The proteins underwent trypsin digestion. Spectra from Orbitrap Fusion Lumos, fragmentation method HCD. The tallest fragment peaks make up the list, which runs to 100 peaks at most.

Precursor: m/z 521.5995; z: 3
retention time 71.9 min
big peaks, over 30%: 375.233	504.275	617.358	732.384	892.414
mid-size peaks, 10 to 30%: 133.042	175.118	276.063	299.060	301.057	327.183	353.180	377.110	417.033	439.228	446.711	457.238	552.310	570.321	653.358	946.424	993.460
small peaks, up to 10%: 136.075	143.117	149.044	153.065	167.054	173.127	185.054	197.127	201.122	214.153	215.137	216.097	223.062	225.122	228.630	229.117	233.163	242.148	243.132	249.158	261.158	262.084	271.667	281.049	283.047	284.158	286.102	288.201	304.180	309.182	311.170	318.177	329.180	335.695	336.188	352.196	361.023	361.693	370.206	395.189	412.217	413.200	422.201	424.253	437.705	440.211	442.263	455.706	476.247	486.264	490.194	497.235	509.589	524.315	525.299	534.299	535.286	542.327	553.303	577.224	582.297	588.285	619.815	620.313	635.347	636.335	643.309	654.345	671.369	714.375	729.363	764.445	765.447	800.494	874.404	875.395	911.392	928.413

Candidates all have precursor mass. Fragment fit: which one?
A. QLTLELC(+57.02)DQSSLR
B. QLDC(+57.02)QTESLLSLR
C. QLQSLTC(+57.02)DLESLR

Answer: C

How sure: 99%
Marked peaks:
y1 175.118
y2 288.201
y3 375.233
y4 504.275
y5 617.358
y5++ 309.182
y6 732.384
y7 892.414
y7++ 446.711
y8 993.460
y8++ 497.235
b2 242.148
b3 370.206
b4 457.238
b5 570.321
b6 671.369
b8 946.424
y4-H2O 486.264
y6-H2O 714.375
y7-H2O 874.404
y7-NH3 875.395
y7-H2O++ 437.705
y10-H2O++ 588.285
b2-NH3 225.122
b3-H2O 352.196
b3-NH3 353.180
b4-H2O 439.228
b4-NH3 440.211
b5-H2O 552.310
b6-H2O 653.358
b6-NH3 654.345
b8-H2O 928.413
a2 214.153
a5 542.327
int(SL-CO) 173.127
int(LT-H2O) 197.127
int(SL) 201.122
int(LT) 215.137
int(QS) 216.097
int(DL) 229.117
int(LE) 243.132
int(TC(+57.02)) 262.084
int(C(+57.02)D) 276.063
int(LQS-H2O) 311.170
int(LQS) 329.180
int(TC(+57.02)D) 377.110
int(LQSL) 442.263
int(LTC(+57.02)D) 490.194
imm C(cam) 133.042